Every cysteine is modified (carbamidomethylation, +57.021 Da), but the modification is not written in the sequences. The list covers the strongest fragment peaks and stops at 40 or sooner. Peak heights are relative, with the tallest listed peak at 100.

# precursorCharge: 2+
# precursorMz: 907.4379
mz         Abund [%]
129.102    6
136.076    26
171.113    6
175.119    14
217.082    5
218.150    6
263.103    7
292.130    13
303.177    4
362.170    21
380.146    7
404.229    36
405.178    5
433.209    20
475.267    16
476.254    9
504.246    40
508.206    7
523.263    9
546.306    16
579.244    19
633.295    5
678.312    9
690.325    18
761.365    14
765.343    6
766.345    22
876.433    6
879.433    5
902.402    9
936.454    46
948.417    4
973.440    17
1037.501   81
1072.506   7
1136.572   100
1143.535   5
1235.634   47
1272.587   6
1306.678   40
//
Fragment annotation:
136.08,immonium Y
171.11,AV internal
175.12,y1
217.08,b2
292.13,YQ internal
303.18,y2
380.15,b3
508.21,b4
523.26,y4
579.24,b5
678.31,b6
766.35,y6
879.43,y7
936.45,y8
1037.50,y9
1136.57,y10
1235.63,y11
1306.68,y12
Interpretation: TDYQAVVTGINEGYQR
Confidence in the match: secure, 99%
Elemental formula: C78H120N22O28; Monoisotopic mass: 1812.8642 Da; Error: -1.6 ppm; Backbone bonds with an ion: 12 of 15; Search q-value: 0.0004; Taxon: Enterobacter cloacae

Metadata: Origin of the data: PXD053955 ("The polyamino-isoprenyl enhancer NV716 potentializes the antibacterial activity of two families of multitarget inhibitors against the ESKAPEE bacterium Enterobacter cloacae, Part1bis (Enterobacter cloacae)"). Taxonomy: Enterobacter cloacae. The sample: strain: ATCC 23355; material: cell lysate; extract: streptavidin enrichment of click-labelled proteins. Proteolysis: trypsin. Which instrument? Q Exactive Plus. The software merged each recognised isotope cluster into one peak at charge 1.